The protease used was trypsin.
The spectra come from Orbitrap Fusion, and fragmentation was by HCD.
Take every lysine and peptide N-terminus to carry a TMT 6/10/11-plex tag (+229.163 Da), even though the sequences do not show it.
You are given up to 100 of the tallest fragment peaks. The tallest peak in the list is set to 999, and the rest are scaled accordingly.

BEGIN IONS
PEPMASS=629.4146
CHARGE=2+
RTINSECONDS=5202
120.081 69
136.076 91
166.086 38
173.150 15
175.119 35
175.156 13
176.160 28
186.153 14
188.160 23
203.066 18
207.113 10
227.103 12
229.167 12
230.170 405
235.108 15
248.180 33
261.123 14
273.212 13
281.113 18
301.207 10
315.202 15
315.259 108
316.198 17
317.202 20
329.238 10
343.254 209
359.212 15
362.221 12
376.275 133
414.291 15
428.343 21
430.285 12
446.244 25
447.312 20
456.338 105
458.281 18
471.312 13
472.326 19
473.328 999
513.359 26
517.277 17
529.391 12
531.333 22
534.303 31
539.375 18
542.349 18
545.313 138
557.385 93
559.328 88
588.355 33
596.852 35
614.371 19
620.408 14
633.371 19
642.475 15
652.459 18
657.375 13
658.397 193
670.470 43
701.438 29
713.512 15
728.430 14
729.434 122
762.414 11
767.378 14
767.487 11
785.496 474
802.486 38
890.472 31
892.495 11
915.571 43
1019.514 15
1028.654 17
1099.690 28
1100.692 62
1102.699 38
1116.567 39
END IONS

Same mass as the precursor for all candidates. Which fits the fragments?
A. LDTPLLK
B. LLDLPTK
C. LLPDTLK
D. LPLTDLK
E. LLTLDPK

E, LLTLDPK.

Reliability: 0.99
What each peak is: 473.328 -> y2, 785.496 -> b5, 230.170 -> intact tag, 343.254 -> b1, 376.275 -> y1, 315.259 -> a1, 456.338 -> b2, 557.385 -> b3, 670.470 -> b4, 915.571 -> y6, 802.486 -> y5, 588.355 -> y3, 701.438 -> y4, 428.343 -> a2, 539.375 -> b3-H2O, 652.459 -> b4-H2O, 642.475 -> a4, 620.408 -> p-H2O 2+, 529.391 -> a3, 767.487 -> b5-H2O